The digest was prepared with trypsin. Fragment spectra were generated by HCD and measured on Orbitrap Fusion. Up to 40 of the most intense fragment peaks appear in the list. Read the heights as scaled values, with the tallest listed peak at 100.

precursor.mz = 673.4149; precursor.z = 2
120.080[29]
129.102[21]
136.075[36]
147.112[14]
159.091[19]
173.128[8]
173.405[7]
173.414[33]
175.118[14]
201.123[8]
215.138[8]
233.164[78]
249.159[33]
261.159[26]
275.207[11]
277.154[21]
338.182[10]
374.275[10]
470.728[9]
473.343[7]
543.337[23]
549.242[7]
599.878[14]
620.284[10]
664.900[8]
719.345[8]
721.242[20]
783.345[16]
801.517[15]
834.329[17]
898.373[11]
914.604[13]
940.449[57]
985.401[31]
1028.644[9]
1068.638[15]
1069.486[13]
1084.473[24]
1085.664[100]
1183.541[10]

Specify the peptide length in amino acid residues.
The peptide is 12 residues long.

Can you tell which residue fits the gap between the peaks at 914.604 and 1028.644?
The residue matching the gap of 114.040 is asparagine (N), residue mass 114.043.

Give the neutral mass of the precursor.
In daltons, 1344.815, from (m/z − 1.00728) × 2.

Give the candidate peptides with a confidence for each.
{"FIGNLNTLVVKK": "very high, 99%"}

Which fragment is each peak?
- imm. F, 120.080
- y1-H2O, 129.102
- y1, 147.112
- TL internal, 215.138
- a2, 233.164
- b2, 261.159
- y2, 275.207
- y3, 374.275
- y4, 473.343
- y10^2, 543.337
- y11^2, 599.878
- precursor-NH3^2, 664.900
- y7, 801.517
- y8, 914.604
- y9, 1028.644
- y10-NH3, 1068.638
- y10, 1085.664

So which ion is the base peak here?
It is y10 at m/z 1085.664: the last 10 residues (GNLNTLVVKK), charge 1+.

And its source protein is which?
Heterogeneous nuclear ribonucleoprotein C-like 1 (HNRNPCL1, O60812), residues 19 to 30 (other genes whose proteins hold it: 3).

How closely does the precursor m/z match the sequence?
Theoretical m/z 673.4137; mass error +1.7 ppm.